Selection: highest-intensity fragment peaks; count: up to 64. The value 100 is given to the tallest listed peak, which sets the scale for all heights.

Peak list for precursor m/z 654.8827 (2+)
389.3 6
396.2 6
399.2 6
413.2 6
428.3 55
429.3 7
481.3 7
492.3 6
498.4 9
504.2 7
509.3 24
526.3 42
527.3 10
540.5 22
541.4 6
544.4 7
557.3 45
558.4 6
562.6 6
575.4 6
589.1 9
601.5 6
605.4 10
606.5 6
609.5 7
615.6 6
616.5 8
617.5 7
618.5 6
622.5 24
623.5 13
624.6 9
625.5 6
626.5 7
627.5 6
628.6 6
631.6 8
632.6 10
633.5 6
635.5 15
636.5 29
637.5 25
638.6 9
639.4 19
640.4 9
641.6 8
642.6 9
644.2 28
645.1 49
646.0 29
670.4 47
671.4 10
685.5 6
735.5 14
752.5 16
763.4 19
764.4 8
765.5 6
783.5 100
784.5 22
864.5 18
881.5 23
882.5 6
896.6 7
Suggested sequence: LANNIILEPVGR
Posterior probability: 99%
Modifications: none
Molecular formula: C58H101N17O17
Theoretical neutral mass: 1307.7561 Da
Matched intensity: 51%
Backbone bonds with an ion: 5 of 11
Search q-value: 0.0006
Observed mass: 1307.751 Da
Residues the ladder does not order: L1-N4, P9-R12
Ion assignments: 783.5 (y7), 428.3 (y4), 670.4 (y6), 557.3 (y5), 526.3 (b5), 509.3 (b5-17), 881.5 (b8), 784.5 (y7 M+1), 639.4 (b6), 864.5 (b8-17), 752.5 (b7), 735.5 (b7-17), 527.3 (b5 M+1), 671.4 (y6 M+1), 640.4 (b6 M+1), 498.4 (a5), 896.6 (y8), 429.3 (y4 M+1), 558.4 (y5 M+1), 882.5 (b8 M+1), 396.2 (b4-17), 413.2 (b4)

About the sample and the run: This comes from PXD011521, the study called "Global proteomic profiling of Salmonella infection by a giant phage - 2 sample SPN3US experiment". The protease used was trypsin. The instrument in this experiment was LTQ Orbitrap Velos. Fragment m/z values are accurate only to about 0.5.